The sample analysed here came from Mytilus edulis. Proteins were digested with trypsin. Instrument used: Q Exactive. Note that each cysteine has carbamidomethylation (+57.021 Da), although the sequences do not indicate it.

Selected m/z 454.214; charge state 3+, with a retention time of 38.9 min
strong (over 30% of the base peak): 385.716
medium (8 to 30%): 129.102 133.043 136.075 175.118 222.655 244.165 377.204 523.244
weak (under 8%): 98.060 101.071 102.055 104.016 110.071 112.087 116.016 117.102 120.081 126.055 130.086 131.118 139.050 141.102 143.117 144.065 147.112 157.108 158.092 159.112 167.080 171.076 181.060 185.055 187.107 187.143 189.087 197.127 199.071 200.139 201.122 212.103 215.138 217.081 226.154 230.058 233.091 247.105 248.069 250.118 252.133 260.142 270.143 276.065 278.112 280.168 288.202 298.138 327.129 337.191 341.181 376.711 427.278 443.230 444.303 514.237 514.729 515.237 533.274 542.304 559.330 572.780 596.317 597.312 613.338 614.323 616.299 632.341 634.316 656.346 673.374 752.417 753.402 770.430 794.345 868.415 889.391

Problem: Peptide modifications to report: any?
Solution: No, none.

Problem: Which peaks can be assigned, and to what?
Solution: y1+ = 175.118, y3+ = 444.303, y3++ = 222.655, y4+ = 559.330, y4++ = 280.168, y5+ = 673.374, y5++ = 337.191, y6+ = 770.430, y6++ = 385.716, y7++ = 443.230, y8++ = 523.244, y9++ = 572.780, y10++ = 616.299, b2+ = 217.081, y1-H2O+ = 157.108, y1-NH3+ = 158.092, y3-NH3+ = 427.278, y4-NH3+ = 542.304, y5-NH3+ = 656.346, y6-H2O+ = 752.417, y6-NH3+ = 753.402, y6-H2O++ = 376.711, y6-NH3++ = 377.204, y8-H2O++ = 514.237, y8-NH3++ = 514.729, b2-H2O+ = 199.071, b3-H2O+ = 298.138, a1+ = 102.055, a2+ = 189.087, internal SV-CO = 159.112, internal SV = 187.107, internal PN = 212.103, internal CD-CO = 248.069, internal CD = 276.065, internal DPN = 327.129, internal PNDLR = 596.317, immonium R-NH3 = 112.087, immonium C(cam) = 133.043

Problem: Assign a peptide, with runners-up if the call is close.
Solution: ESVCDPNDLRR, probability 0.99

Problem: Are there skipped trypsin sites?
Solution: 1 skipped, after R10.